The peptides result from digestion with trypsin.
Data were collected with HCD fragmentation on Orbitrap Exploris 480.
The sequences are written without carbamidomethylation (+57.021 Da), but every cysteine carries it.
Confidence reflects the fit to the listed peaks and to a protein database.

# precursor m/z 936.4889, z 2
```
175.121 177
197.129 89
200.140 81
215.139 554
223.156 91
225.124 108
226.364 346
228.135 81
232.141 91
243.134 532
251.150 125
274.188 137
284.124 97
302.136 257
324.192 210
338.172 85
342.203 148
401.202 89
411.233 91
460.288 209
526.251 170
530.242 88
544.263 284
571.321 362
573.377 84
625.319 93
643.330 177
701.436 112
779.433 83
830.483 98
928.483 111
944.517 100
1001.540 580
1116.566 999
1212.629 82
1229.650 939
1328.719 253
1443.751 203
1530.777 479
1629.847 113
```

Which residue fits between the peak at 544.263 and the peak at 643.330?
Gap 99.067: valine (V), residue mass 99.068.

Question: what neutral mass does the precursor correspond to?
Subtract 1.00728 from the m/z and multiply the result by 2: 1870.963 Da.

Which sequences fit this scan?
EIVSDVIDGNEQLSVVR
Conf.: 99%

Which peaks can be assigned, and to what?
{"y1": 175.121, "a2": 215.139, "b2-H2O": 225.124, "b2": 243.134, "y2": 274.188, "internal VSD-H2O": 284.124, "internal VSD": 302.136, "b3-H2O": 324.192, "b3": 342.203, "internal VSDV": 401.202, "y4": 460.288, "b5-H2O": 526.251, "b5": 544.263, "y5": 573.377, "b6-H2O": 625.319, "b6": 643.330, "y6": 701.436, "y8": 944.517, "y9": 1001.540, "y10": 1116.566, "y11-NH3": 1212.629, "y11": 1229.650, "y12": 1328.719, "y13": 1443.751, "y14": 1530.777, "y15": 1629.847}

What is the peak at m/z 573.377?
The signal at m/z 573.377 corresponds to y5, namely the last 5 residues (LSVVR), charge 1+.

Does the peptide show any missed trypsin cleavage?
Zero.